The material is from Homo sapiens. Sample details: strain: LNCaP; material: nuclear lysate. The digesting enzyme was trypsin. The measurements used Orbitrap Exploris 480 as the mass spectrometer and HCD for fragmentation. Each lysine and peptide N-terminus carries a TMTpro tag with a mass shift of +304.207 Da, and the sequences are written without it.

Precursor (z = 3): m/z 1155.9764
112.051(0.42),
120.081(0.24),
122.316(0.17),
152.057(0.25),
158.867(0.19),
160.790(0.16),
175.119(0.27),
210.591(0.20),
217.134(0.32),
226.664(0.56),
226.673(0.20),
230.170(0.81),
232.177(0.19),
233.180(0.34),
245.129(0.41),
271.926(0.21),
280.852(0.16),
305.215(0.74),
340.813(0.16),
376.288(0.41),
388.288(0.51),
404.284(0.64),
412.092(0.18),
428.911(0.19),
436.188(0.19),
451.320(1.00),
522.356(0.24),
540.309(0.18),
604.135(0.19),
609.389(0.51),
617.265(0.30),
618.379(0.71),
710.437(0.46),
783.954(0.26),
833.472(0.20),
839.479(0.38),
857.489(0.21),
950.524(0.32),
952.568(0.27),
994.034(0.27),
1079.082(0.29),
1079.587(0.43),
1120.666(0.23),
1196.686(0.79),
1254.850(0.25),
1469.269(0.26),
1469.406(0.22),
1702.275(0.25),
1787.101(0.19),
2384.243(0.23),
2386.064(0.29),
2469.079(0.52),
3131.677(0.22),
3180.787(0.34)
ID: VVDNTTAKEFADSLGIPFLETSAK, 99%
PTMs: only the fixed ones | Calculated monoisotopic mass: 3464.9224 Da | Mass error: -4.3 ppm | Bond coverage: 15 of 23 | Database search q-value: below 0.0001 | Neutral mass: 3464.907 Da | Residues the ladder does not order: V2-D3, N4-T5, T6-E9, A11-D12, L14-G15, P17-F18
Peak identities: 120.081 Imm-F; 305.215 tag ion; 376.288 a1; 404.284 b1; 451.320 y1; 522.356 y2; 609.389 y3; 618.379 b3; 710.437 y4; 783.954 b9++; 833.472 b5; 839.479 y5; 857.489 b10++; 950.524 b12++; 952.568 y6; 994.034 b13++; 1079.082 b15++; 1079.587 b15++ iso1; 1196.686 y8